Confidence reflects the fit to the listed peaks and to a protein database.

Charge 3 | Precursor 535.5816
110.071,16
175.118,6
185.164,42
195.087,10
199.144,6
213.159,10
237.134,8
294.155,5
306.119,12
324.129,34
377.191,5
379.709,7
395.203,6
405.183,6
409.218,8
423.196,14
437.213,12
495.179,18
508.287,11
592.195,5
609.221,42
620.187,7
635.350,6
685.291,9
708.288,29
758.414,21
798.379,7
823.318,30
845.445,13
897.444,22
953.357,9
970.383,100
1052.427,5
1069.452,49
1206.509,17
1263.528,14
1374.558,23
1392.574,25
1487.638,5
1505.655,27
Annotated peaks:
  175.12 y_1
  495.18 y_3
  609.22 y_4
  708.29 y_5
  823.32 y_6
  970.38 y_7
  1069.45 y_8
  1206.51 y_9
  1263.53 y_10
  1392.57 y_11
  1505.66 y_12
  213.16 b_2
  635.35 b_6
  897.44 b_8
  592.20 y_4-NH3
  953.36 y_7-NH3
  1052.43 y_8-NH3
  1374.56 y_11-H2O
  1487.64 y_12-H2O
  185.16 a_2
  195.09 int(GH)
  237.13 int(HV)
  294.16 int(GHV)
  306.12 int(EGH-H2O)
  324.13 int(EGH)
  423.20 int(EGHV)
  437.21 int(LEGH)
  110.07 immonium H
Suggested sequence: VLEGHVFDVNC[+57.0215]C[+57.0215]R, almost certain
Error: -0.3 ppm
Order not fixed by the main ion series: none

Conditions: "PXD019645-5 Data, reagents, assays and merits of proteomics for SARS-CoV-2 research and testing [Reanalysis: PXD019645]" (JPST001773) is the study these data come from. Digestion of the proteins employed trypsin. Recorded on Orbitrap Fusion Lumos.